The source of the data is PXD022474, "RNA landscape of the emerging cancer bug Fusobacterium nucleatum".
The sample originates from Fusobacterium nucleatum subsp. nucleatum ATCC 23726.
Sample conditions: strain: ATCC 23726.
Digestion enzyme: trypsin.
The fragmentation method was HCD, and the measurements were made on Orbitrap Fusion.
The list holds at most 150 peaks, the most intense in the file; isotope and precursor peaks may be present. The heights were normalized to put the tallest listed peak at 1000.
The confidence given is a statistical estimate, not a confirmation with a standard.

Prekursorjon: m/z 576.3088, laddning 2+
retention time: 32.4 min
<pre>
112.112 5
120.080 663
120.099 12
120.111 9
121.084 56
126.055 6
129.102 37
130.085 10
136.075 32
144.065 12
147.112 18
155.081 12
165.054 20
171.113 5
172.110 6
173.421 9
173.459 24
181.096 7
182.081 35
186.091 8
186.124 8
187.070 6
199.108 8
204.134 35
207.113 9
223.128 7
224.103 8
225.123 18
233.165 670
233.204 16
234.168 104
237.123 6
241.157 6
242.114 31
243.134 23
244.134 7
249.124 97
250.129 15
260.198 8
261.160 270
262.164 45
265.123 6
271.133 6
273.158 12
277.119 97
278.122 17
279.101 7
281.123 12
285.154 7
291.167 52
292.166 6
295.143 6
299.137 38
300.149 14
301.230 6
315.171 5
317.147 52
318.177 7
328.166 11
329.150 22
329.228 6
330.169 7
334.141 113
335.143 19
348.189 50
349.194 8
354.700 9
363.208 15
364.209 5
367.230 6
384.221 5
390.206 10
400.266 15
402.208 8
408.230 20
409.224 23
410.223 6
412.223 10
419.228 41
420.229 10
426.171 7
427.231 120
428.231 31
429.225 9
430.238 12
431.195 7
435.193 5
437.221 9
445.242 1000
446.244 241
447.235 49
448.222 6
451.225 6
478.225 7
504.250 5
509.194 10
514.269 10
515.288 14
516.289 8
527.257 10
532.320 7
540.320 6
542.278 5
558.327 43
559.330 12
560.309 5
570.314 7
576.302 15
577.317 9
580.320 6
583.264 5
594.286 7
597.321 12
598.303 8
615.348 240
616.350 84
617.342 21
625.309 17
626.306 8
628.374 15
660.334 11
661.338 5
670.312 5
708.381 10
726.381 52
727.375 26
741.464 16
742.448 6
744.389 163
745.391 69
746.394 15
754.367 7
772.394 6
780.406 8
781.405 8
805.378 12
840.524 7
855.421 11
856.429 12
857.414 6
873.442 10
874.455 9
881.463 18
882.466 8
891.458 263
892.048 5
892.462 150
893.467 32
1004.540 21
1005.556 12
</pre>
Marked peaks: y1 147.112 | y2 204.134 | y3 291.167 | y4 348.189 | y5 445.242 | y6 558.327 | y7 615.348 | y8 744.389 | y9 891.458 | y10 1004.540 | b2 261.160 | b3 408.230 | y1-H2O 129.102 | y1-NH3 130.085 | y2-H2O 186.124 | y3-H2O 273.158 | y5-H2O 427.231 | y6-H2O 540.320 | y8-H2O 726.381 | y9-H2O 873.442 | a2 233.165 | int PG 155.081 | int GL 171.113 | int EG 187.070 | int PGS-H2O 224.103 | int PGS 242.114 | int FE-CO 249.124 | int FE 277.119 | int PGSG 299.137 | int FEG 334.141 | int LFE 390.206 | immonium F 120.080 | immonium F+i 121.084 | a2+i 234.168 | int FE-CO+i 250.129 | b2+i 262.164 | int FE+i 278.122 | int FEG+i 335.143 | y4+i 349.194 | y5-H2O+i 428.231 | y5+i 446.244 | y6+i 559.330 | y7+i 616.350 | y8+i 745.391 | y8+2i 746.394 | y9+i 892.462 | y9+2i 893.467
Sequence: FLFEGLPGSGK (99%)
Mods: none
Chemical formula: C55H82N12O15
Mass error: +0.7 ppm
Explained intensity: 81%
Bonds covered: 10 of 10
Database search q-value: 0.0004
Protein match: ATPase, AAA family (spoVK, D5RFJ7)